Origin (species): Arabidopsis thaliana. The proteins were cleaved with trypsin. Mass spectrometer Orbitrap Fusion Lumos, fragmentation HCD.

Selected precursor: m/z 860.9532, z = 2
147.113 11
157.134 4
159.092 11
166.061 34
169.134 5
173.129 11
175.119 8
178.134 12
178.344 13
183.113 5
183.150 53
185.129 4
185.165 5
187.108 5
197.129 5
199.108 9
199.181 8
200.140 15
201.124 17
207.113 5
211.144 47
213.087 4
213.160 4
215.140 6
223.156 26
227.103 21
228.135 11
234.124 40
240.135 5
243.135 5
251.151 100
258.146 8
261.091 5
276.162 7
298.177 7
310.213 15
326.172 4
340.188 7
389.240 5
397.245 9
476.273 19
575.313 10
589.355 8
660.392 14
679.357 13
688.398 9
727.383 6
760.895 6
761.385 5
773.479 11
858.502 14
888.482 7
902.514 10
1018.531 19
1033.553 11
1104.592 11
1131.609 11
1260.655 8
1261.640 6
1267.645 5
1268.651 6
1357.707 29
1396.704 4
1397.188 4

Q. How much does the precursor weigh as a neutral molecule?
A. Computed: 1719.892 Da. Method: (m/z − 1.00728) × 2.

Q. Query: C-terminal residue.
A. Arginine, written R.

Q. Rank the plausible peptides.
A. SLYPELC[+57.0215]GILGLETR (prob. 99%)

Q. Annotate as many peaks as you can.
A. 1357.707 y12; 1018.531 y9; 201.124 b2; 858.502 y8; 679.357 y12++; 173.129 a2; 1131.609 y10; 575.313 y5; 688.398 y6; 175.119 y1; 1260.655 y11; 340.188 internal PEL; 276.162 y2; 760.895 y13++; 183.113 b2-H2O

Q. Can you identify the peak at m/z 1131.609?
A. The peak at m/z 1131.609 belongs to y10, i.e. the last 10 residues (LCGILGLETR), charge 1+.